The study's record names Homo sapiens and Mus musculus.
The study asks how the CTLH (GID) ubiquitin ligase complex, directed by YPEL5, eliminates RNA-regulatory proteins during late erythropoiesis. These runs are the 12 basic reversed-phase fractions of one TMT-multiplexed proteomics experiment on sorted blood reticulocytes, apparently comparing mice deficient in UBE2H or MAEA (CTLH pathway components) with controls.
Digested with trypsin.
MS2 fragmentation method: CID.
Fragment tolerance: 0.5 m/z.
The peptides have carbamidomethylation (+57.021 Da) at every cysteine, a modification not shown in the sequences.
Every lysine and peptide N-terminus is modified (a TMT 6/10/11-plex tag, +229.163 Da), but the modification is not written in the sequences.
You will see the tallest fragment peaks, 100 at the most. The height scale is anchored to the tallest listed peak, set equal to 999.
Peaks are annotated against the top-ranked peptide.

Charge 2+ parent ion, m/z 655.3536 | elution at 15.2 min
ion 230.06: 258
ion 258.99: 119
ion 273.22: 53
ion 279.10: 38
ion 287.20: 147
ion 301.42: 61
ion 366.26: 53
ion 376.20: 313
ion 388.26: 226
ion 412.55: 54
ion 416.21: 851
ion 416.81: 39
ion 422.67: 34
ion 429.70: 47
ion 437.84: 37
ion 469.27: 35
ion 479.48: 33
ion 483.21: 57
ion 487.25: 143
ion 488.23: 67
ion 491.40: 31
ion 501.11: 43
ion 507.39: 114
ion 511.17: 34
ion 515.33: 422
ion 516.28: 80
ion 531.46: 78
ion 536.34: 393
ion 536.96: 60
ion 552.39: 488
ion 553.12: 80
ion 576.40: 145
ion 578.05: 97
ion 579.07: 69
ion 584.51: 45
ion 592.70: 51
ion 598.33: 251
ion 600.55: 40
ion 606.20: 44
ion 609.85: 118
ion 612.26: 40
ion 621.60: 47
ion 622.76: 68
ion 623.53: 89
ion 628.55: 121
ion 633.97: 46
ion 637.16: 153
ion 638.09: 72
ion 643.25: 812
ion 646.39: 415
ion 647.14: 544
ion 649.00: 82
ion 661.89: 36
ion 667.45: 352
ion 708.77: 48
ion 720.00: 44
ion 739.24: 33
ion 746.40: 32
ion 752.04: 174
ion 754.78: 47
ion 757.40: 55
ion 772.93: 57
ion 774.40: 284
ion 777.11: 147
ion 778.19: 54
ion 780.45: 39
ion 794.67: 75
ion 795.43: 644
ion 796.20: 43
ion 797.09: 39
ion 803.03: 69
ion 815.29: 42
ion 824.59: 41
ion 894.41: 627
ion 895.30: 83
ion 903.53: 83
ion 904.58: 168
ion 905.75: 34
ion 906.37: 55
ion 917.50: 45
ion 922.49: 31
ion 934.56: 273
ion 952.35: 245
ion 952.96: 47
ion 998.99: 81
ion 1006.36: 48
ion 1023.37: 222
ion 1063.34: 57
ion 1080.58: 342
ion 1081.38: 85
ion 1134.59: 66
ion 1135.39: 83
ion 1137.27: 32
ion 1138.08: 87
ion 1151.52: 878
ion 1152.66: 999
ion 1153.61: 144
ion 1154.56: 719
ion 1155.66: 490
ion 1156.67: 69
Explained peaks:
m/z 376.20: y1 +K
m/z 536.34: y2 +C
m/z 667.45: y3 +M
m/z 795.43: y4 +Q
m/z 894.41: y5 +V
m/z 1023.37: y6 +E
m/z 287.20: b1 +G
m/z 416.21: b2 +E
m/z 515.33: b3 +V
m/z 643.25: b4 +Q
m/z 774.40: b5 +M
m/z 934.56: b6 +C
m/z 757.40: b5-NH3
m/z 917.50: b6-NH3
m/z 388.26: a2
m/z 487.25: a3
m/z 646.39: parent-H2O^2
m/z 516.28: b3 isotope
m/z 895.30: y5 isotope
Plausible peptides: {"GEVQMCK": 0.99}
Precursor error: -0.7 ppm; Matched intensity: 39%; Cleavages seen: 6 of 6; Protein: V-type immunoglobulin domain-containing suppressor of T-cell activation (Vsir, Q9D659); Protein's organism: Mus musculus; Neutral mass: 1308.693 Da; Stretches of unproven order: none